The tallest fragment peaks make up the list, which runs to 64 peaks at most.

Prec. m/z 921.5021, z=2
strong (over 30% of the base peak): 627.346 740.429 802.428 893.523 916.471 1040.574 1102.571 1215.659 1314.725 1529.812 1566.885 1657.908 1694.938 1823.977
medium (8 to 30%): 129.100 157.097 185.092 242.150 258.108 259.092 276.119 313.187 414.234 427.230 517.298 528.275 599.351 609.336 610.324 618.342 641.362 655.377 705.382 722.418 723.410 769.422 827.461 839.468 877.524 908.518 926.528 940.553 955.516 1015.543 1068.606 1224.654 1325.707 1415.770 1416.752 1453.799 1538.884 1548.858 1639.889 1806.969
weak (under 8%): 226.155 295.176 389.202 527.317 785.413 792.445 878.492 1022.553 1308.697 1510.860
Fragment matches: 276.119: y2, 389.202: y3, 517.298: y4, 618.342: y5, 705.382: y6, 802.428: y7, 916.471: y8, 1015.543: y9, 1102.571: y10, 1215.659: y11, 1314.725: y12, 1415.770: y13, 1529.812: y14, 1657.908: y15, 185.092: b2, 313.187: b3, 427.230: b4, 528.275: b5, 627.346: b6, 740.429: b7, 827.461: b8, 414.234: b8^2, 926.528: b9, 1040.574: b10, 1224.654: b12, 1325.707: b13, 1453.799: b14, 1566.885: b15, 1694.938: b16, 258.108: y2-18, 259.092: y2-17, 1639.889: y15-18, 295.176: b3-18, 609.336: b6-18, 610.324: b6-17, 722.418: b7-18, 723.410: b7-17, 908.518: b9-18, 1022.553: b10-18, 1548.858: b15-18, 839.468: b16-17^2, 157.097: a2, 599.351: a6, 1538.884: a15, 226.155: PK internal, 242.150: LQ internal, 527.317: PSTKL internal, 655.377: PSTKLQ internal
Leading candidate: SPKNTVISVNPSTKLQE
Confidence in the match: 99%
Mods: none
Chemical formula: C79H136N22O28
Intensity explained: 85%
Bonds covered: 15 of 16
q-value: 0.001
Protein: Vascular cell adhesion protein 1 (VCAM1, P19320)

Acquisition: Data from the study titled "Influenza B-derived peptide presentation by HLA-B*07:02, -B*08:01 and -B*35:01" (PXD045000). The sample analysed here came from Homo sapiens. Recorded for this sample: strain: C1R.B*07:02; material: B-lymphoblastoid cells; genotype: transfected with HLA-B*07:02; treatment: uninfected; extract: HLA class I peptides immunopurified with W6/32 antibody; fraction: pool 3. Take into account that no protease digestion was applied to these peptides. Data were collected on Q Exactive.